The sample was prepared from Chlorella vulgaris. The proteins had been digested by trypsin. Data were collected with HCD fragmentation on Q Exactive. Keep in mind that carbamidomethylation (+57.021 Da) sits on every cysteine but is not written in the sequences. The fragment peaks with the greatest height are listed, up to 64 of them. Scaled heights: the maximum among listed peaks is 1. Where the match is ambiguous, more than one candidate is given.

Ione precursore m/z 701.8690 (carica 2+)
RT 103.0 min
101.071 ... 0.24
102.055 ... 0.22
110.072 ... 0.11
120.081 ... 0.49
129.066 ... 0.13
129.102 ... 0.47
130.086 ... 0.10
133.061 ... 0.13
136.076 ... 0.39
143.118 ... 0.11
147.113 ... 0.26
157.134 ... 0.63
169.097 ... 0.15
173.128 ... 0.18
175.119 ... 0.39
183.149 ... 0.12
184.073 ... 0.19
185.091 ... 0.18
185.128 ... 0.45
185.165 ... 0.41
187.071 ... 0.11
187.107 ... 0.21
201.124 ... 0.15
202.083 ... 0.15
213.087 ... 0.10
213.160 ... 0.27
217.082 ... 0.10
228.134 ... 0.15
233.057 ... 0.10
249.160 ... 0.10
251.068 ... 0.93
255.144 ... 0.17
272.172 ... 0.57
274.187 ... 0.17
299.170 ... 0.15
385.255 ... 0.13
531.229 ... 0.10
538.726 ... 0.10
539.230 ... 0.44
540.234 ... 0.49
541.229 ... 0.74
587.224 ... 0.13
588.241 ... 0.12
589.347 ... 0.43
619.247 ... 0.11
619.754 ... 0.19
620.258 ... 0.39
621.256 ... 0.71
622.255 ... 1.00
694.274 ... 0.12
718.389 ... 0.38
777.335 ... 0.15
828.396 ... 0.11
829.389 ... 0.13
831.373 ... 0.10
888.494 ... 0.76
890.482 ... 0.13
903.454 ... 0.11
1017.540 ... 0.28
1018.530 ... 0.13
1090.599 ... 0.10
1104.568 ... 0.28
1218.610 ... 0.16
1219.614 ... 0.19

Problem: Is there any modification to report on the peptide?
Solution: Nope.

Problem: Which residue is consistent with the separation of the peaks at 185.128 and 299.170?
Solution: Subtraction gives 114.042, which matches the residue mass of asparagine (N) (114.043).

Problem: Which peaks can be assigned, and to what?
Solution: 102.055 [E immonium]; 120.081 [F immonium]; 157.134 [a2+]; 175.119 [y1+]; 185.128 [b2+]; 255.144 [y2-NH3+]; 272.172 [y2+]; 299.170 [b3+]; 385.255 [y3+]; 589.347 [y5+]; 718.389 [y6+]; 888.494 [y8+]; 1017.540 [y9+]; 1104.568 [y10+]; 1218.610 [y11+]; 1219.614 [y11+ isotope]

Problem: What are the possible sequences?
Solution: ALNSEGLEGFIPR - very high, 99%